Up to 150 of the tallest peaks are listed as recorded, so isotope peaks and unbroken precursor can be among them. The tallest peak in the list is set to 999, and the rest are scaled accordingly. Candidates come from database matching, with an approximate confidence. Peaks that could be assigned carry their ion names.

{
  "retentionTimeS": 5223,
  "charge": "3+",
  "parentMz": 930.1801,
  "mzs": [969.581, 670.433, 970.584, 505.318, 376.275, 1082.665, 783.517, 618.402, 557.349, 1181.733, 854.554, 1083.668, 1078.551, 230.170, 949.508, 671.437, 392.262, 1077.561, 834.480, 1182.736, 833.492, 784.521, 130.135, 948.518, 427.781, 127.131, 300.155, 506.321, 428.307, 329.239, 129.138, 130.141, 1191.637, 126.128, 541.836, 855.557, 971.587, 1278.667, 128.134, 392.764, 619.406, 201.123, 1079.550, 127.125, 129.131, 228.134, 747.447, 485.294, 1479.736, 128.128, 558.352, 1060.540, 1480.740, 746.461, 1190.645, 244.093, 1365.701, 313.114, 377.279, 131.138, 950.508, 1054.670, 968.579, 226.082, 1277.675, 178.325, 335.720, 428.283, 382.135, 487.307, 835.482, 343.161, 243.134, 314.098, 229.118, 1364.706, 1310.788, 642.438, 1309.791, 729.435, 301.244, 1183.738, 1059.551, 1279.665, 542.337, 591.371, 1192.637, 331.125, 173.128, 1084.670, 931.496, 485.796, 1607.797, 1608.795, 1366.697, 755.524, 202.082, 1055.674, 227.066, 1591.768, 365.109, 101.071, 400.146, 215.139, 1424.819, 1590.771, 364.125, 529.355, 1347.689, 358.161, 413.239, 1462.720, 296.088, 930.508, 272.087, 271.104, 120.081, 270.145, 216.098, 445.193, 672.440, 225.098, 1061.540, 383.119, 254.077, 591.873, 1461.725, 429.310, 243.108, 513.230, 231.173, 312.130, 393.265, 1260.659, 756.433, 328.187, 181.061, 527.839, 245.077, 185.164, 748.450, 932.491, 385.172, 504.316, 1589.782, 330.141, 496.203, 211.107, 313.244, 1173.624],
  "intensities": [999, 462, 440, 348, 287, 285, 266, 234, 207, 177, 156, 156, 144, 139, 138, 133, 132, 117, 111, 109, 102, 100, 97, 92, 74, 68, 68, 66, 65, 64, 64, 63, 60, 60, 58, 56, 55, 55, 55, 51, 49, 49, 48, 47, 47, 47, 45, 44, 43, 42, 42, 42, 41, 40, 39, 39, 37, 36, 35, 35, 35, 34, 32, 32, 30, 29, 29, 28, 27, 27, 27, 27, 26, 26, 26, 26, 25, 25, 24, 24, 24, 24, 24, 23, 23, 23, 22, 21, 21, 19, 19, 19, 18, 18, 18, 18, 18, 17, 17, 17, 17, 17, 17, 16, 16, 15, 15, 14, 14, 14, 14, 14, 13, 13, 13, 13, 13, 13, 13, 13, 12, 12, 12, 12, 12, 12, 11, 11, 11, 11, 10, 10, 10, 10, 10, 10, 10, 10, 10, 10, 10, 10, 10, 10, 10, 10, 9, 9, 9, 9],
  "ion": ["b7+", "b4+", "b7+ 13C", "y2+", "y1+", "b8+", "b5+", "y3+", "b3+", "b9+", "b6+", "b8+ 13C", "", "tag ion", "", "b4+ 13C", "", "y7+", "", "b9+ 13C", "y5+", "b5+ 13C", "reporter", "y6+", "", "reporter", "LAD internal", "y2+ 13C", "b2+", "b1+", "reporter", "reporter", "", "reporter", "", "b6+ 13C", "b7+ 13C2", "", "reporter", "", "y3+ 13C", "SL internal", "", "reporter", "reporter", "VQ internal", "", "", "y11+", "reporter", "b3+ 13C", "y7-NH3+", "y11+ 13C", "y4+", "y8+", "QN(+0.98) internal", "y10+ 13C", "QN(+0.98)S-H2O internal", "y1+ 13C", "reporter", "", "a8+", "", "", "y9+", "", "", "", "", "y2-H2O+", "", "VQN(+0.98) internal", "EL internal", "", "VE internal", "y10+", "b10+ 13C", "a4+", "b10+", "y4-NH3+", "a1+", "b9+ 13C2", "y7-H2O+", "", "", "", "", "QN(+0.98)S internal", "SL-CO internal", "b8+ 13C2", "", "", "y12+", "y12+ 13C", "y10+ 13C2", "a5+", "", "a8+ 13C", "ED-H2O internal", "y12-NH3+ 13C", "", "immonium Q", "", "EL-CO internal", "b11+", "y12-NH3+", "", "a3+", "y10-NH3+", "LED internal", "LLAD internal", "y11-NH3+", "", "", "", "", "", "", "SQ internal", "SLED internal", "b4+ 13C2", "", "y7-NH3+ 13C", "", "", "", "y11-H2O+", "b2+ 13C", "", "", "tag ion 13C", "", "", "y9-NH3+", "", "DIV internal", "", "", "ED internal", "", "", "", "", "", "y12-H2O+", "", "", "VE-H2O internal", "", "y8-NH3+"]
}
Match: (+229.16)-VVELLADIVQN(+0.98)SSLEDSQIEK(+229.16)
Confidence in the match: 0.95
Chemical formula: C116[13C]8H208N26[15N]2O43; Calculated mass: 2787.5159 Da; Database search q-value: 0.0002; Source protein: Cytochrome b-c1 complex subunit 1, mitochondrial (Uqcrc1, Q9CZ13); Residues: 143-163; Species: Mus musculus; Precursor neutral mass: 2787.518 Da; Order not fixed by the main ion series: none

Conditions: Sample origin: Mus musculus. The sample: strain: C57BL/6J; material: quadriceps muscle; extract: TiO2 phosphopeptide enrichment (acetyl-lysine flow-through); sex: female; mixed groups: young, aged, aged + Corylin, pooled reference. Proteins were proteolysed with trypsin. MS instrument: Orbitrap Fusion Lumos.